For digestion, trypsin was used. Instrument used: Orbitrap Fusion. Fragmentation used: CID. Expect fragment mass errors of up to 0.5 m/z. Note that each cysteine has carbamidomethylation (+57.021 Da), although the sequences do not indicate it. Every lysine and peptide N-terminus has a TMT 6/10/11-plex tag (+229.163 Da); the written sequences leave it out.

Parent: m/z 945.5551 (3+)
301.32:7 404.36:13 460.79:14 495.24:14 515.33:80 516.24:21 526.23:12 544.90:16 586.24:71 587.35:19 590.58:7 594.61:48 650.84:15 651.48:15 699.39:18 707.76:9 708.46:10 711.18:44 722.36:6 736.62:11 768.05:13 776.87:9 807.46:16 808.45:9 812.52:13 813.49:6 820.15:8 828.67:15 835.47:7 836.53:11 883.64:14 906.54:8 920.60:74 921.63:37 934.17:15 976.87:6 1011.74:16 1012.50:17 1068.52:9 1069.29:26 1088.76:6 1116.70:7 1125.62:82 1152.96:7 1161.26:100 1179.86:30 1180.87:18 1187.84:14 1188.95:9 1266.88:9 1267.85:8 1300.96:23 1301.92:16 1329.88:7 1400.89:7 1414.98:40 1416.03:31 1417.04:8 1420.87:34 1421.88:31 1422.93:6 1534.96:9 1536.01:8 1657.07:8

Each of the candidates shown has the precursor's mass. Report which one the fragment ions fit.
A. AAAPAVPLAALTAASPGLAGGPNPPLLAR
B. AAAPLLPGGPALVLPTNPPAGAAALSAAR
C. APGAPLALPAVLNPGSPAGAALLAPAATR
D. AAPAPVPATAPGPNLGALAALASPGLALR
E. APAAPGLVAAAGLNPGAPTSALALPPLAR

C - APGAPLALPAVLNPGSPAGAALLAPAATR. Matched b and y ions by option: 8 for A, 4 for B, 22 for C, 4 for D and 5 for E.

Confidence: 0.99
Interpreted peaks: 301.32 [b1+] | 404.36 [b7++] | 515.33 [y5+] | 516.24 [y5+ iso1] | 526.23 [b4+] | 544.90 [b10++] | 586.24 [y6+] | 587.35 [y6+ iso1] | 590.58 [y13++] | 594.61 [b11++] | 699.39 [y7+] | 711.18 [y16++] | 736.62 [b6+] | 768.05 [y17++] | 807.46 [b7+] | 808.45 [b7+ iso1] | 812.52 [y8+] | 813.49 [y8+ iso1] | 828.67 [b16++] | 883.64 [y9+] | 920.60 [b8+] | 921.63 [b8+ iso1] | 976.87 [b20++] | 1011.74 [y11+] | 1012.50 [b21++] | 1068.52 [b22++] | 1088.76 [b10+] | 1125.62 [b23++] | 1179.86 [y13+] | 1180.87 [y13+ iso1] | 1187.84 [b11+] | 1188.95 [b11+ iso1] | 1266.88 [y14+] | 1300.96 [b12+] | 1301.92 [b12+ iso1] | 1414.98 [b13+] | 1416.03 [b13+ iso1] | 1420.87 [y16+] | 1421.88 [y16+ iso1] | 1534.96 [y17+] | 1536.01 [y17+ iso1]